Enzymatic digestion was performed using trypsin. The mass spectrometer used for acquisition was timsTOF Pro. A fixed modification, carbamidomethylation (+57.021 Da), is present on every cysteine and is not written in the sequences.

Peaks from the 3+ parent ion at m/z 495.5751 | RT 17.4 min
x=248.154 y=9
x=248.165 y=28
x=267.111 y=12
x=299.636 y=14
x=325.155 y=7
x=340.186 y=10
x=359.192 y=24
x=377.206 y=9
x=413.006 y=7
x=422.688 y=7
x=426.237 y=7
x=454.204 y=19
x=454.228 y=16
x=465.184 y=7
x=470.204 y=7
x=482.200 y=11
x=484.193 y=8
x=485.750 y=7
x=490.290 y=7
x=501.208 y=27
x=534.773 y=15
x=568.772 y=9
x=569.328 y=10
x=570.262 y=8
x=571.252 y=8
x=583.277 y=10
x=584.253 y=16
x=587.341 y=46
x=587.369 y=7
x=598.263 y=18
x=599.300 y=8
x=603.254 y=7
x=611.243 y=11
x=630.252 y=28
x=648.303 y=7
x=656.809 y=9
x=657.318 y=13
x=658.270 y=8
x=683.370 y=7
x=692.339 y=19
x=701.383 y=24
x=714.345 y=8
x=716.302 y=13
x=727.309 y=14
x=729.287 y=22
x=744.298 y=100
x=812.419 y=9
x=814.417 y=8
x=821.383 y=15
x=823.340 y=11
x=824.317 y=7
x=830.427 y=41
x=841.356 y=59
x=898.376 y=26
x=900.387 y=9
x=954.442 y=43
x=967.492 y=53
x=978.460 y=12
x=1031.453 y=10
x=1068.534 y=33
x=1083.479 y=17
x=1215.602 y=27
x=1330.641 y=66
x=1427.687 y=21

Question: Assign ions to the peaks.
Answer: {"y2 +TK": 248.165, "y3 +E": 377.206, "y4 +L": 490.290, "y5 +P": 587.341, "y6 +N": 701.383, "y7 +E": 830.427, "y8 +H": 967.492, "y9 +T": 1068.534, "y9^2+": 534.773, "y10 +F": 1215.602, "y11 +D": 1330.641, "y12 +P": 1427.687, "y12^2+": 714.345, "b8": 898.376, "y3-H2O": 359.192, "y5-H2O": 569.328, "y6-H2O": 683.370, "y7-H2O": 812.419, "y10-H2O^2+": 599.300, "y11-H2O^2+": 656.809, "y11-NH3^2+": 657.318, "int(HE)": 267.111, "int(PLE)": 340.186, "int(THEN)": 482.200, "int(DFTH)": 501.208, "int(PDFTH)": 598.263, "int(PDFTHE)": 727.309}

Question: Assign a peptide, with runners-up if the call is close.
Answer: GPDFTHENPLETK [99%]

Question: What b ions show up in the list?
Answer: b8.

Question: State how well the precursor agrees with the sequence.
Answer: That is an error of +6.2 ppm, since the calculated m/z is 495.5721.